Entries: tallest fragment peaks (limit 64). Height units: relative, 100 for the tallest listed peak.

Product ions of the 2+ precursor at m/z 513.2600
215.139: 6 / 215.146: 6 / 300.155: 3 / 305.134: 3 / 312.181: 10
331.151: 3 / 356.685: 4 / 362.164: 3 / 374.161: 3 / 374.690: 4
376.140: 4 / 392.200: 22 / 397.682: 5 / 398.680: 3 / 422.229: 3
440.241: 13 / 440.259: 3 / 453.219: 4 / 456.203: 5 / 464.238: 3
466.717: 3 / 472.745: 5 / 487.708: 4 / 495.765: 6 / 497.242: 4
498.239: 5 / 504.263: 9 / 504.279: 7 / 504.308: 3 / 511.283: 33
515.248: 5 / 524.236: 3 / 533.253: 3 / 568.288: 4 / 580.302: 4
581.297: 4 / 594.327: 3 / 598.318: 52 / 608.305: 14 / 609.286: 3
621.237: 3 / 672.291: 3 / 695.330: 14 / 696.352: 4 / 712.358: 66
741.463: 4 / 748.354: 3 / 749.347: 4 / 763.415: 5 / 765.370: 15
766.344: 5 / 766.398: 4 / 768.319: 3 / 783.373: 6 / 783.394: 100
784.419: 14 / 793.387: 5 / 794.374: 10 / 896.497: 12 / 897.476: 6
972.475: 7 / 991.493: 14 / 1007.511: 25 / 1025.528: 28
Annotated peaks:
312.18: y2
440.24: y3
511.28: y4
598.32: y5
712.36: y6
356.69: y6^2+
783.39: y7
392.20: y7^2+
515.25: b5
422.23: y3-H2O
580.30: y5-H2O
695.33: y6-NH3
497.24: b5-H2O
215.14: a2
504.26: precursor-H2O^2+
1025.53: precursor
Candidate: EIANSAQHR
Match confidence: 99%
PTMs: none; Molecular formula: C41H68N16O15; Mass error: +0.4 ppm; Matched intensity: 58%; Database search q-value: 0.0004; Observed mass: 1024.505 Da; Order not shown by the fragments: E1-I2, H8-R9

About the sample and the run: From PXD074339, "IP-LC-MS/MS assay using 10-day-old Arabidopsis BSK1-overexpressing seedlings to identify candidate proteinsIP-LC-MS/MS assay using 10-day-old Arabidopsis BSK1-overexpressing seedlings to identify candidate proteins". Sampled organism(s): Arabidopsis thaliana. Experimental condition: material: seedlings; time: 10 days; extract: anti-GFP immunoprecipitation. The peptides result from digestion with trypsin. MS2 spectra: CID, acquired on timsTOF Pro.